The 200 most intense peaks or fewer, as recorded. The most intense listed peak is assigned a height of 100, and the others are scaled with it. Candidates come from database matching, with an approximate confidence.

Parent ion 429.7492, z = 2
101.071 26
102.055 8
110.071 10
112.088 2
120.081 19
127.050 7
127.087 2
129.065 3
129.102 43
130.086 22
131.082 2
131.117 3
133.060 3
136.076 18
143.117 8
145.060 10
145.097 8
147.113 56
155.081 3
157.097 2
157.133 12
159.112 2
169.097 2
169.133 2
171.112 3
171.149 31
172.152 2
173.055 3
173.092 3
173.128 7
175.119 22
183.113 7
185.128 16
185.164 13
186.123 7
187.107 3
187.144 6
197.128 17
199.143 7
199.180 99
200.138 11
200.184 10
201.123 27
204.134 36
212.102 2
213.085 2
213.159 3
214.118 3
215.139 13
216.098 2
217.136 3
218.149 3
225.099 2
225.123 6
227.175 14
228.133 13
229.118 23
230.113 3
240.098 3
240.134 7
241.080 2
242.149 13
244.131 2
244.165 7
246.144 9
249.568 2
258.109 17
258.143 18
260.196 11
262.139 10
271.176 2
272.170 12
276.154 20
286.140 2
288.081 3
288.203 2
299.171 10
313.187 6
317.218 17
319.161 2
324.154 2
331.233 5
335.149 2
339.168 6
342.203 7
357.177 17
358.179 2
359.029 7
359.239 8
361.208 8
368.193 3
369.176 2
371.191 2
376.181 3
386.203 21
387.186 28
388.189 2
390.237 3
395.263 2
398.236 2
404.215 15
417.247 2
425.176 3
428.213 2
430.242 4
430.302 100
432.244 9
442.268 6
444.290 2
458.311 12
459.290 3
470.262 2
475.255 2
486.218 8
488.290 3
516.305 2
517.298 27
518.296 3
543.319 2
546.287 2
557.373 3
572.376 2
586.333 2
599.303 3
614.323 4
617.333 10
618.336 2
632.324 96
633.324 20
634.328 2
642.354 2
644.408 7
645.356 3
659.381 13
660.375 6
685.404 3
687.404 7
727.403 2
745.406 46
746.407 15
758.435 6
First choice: IIDIQEK (90%)
PTMs: none
Bond coverage: 6 of 6
Precursor neutral mass: 857.484 Da
Residues whose order the peaks leave open: none
Ions assigned: 199.180 -> a2, 632.324 -> y5, 147.113 -> y1, 745.406 -> y6, 129.102 -> y1-H2O, 387.186 -> y3-NH3, 517.298 -> y4, 101.071 -> Imm-Q, 130.086 -> y1-NH3, 386.203 -> y3-H2O, 276.154 -> y2, 633.324 -> y5 isotope, 258.143 -> y2-H2O, 357.177 -> int. DIQ, 404.215 -> y3, 746.407 -> y6 isotope, 227.175 -> b2, 200.184 -> a2 isotope, 486.218 -> int. DIQE, 102.055 -> Imm-E, 342.203 -> b3, 388.189 -> y3-NH3 isotope, 358.179 -> int. DIQ isotope, 470.262 -> int. IDIQ, 727.403 -> y6-H2O, 634.328 -> y5 2nd isotope, 371.191 -> int. IQE
Further peaks fit a co-eluting peptide: VVNLAVDK (2+), giving 199.143 -> b2, 262.139 -> y2, 313.187 -> b3, 361.208 -> y3, 432.244 -> y4, 758.435 -> y7

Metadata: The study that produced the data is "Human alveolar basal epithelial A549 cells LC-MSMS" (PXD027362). The sample was sourced from Homo sapiens. Sample conditions: strain: A549; material: cell lysate. Digested with trypsin. The spectra come from Q Exactive HF, and fragmentation was by HCD.